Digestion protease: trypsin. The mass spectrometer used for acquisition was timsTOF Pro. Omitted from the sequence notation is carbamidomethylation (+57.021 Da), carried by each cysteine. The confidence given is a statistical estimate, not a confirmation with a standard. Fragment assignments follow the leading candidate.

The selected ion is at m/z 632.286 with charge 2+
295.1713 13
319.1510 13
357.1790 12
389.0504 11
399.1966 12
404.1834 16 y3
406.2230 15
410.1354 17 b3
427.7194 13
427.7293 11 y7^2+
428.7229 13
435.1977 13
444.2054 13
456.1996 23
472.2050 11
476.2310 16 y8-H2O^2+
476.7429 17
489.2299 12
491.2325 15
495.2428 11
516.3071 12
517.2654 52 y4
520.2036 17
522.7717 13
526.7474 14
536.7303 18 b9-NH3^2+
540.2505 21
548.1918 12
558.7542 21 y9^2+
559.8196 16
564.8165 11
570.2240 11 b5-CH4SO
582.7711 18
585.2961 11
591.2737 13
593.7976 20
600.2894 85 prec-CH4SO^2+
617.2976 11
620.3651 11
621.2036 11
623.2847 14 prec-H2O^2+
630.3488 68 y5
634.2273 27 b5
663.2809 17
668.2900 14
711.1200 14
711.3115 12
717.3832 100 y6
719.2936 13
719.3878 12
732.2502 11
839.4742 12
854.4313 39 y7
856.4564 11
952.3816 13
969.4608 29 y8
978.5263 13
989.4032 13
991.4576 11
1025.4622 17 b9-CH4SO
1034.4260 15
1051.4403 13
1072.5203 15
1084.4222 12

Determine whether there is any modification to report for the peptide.
Yes. The peptide carries the following: oxidation on M2.

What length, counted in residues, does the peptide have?
It contains 10 residues.

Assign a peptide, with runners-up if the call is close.
FM(+15.99)DHSILNDR (very high, 99%)

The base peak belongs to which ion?
m/z 717.3832: y6, the last 6 residues (SILNDR), charge 1+.

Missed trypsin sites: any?
There are none.

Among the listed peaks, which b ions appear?
b3 and b5.